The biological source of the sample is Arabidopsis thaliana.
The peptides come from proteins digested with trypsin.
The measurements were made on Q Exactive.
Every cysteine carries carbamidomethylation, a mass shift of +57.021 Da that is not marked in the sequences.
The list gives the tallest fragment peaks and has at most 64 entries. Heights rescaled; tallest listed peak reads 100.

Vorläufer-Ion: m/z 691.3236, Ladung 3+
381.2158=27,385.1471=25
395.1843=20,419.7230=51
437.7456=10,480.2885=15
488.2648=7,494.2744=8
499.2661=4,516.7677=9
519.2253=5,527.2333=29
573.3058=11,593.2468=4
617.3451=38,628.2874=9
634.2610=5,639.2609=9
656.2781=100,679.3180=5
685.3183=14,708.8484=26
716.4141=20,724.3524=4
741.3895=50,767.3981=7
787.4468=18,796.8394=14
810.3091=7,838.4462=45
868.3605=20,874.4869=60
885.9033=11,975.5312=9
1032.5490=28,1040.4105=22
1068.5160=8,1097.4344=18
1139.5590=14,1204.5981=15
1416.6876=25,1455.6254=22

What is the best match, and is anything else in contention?
* HFQNEPDGDGTSAVHVYAK - firm, 99%

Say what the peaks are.
381.2158 [y3]; 480.2885 [y4]; 617.3451 [y5]; 716.4141 [y6]; 787.4468 [y7]; 874.4869 [y8]; 437.7456 [y8²⁺]; 975.5312 [y9]; 488.2648 [y9²⁺]; 1032.5490 [y10]; 1204.5981 [y12]; 1416.6876 [y14]; 708.8484 [y14²⁺]; 527.2333 [b4]; 656.2781 [b5]; 868.3605 [b7]; 1040.4105 [b9]; 1097.4344 [b10]; 1455.6254 [b14]; 796.8394 [b15²⁺]; 885.9033 [y17-NH3²⁺]; 395.1843 [b3-H2O]; 639.2609 [b5-NH3]; 634.2610 [b12-H2O²⁺]; 628.2874 [a5]; 685.3183 [precursor-H2O³⁺]; 499.2661 [internal-VHVY]; 519.2253 [internal-FQNE]